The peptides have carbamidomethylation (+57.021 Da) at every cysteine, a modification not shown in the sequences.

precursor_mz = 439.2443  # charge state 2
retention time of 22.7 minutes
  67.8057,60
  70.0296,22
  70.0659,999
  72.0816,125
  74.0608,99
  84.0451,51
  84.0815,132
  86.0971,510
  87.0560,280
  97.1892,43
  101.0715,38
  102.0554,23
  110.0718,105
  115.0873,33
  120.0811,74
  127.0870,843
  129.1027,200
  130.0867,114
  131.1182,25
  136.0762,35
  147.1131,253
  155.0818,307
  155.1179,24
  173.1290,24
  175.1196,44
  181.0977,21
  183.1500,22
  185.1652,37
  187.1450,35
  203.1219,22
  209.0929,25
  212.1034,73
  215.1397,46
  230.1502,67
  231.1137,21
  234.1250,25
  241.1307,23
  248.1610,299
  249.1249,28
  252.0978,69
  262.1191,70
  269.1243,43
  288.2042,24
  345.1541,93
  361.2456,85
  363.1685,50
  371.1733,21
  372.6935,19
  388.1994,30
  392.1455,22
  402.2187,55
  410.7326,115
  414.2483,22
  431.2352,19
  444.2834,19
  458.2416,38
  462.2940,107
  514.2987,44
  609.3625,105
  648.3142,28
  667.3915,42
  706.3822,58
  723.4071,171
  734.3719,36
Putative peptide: GPNFTITK (almost certain)
Mods: none
Elemental formula: C40H64N10O12
Mass error: +4.0 ppm
Cleavages seen: 7 of 7
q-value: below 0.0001
Neutral mass: 876.474 Da
Order not shown by the fragments: none
Ion assignments:
  147.1131 y1
  248.1610 y2
  361.2456 y3
  462.2940 y4
  609.3625 y5
  723.4071 y6
  410.7326 y7(2+)
  155.0818 b2
  269.1243 b3
  129.1027 y1-H2O
  130.0867 y1-NH3
  230.1502 y2-H2O
  444.2834 y4-H2O
  706.3822 y6-NH3
  402.2187 y7-NH3(2+)
  252.0978 b3-NH3
  127.0870 a2
  241.1307 a3
  187.1450 int TI-CO
  212.1034 int PN
  215.1397 int TI
  231.1137 int FT-H2O
  234.1250 int NF-CO
  249.1249 int FT
  262.1191 int NF
  345.1541 int NFT-H2O
  363.1685 int NFT
  70.0659 Imm-P
  74.0608 Imm-T
  84.0815 Imm-K-NH3
  86.0971 Imm-L/I
  87.0560 Imm-N
  120.0811 Imm-F

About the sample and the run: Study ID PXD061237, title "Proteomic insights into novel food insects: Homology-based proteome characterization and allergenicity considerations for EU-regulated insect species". Recorded for this sample: material: dried whole insect powder. The proteins were cleaved with trypsin. Which instrument? Q Exactive HF.